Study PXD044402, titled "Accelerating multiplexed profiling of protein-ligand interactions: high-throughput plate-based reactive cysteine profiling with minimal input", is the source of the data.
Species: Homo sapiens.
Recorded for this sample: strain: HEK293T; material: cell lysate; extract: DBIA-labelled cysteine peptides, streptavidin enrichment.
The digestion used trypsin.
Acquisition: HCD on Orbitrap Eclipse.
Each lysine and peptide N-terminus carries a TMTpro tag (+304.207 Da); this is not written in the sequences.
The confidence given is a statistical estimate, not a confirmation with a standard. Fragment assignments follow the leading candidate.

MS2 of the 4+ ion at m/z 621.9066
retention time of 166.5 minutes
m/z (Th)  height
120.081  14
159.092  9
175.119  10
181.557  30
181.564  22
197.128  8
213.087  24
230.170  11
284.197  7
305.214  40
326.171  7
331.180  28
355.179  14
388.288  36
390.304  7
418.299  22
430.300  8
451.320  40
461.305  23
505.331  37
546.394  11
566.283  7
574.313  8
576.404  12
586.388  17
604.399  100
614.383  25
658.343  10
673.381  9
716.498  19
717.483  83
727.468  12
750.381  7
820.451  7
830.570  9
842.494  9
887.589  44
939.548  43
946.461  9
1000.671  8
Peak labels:
604.399,b3
717.483,b4
887.589,b6
939.548,y5
451.320,y1
305.214,intact tag
505.331,b2
614.383,y2
213.087,int(PD)
418.299,b1
716.498,int(GLLK)
586.388,b3-H2O
576.404,a3
727.468,y3
546.394,int(LK)
830.570,b5
842.494,y4
1000.671,b7
326.171,int(PDL)
284.197,int(ILG)
390.304,a1
Top hit: LSVILGLLKPDLYK - 0.99
Mods: only the fixed ones
Matched intensity: 68%
Cleavages seen: 12 of 13
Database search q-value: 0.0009
Precursor neutral mass: 2483.597 Da
Order not shown by the fragments: L8-K9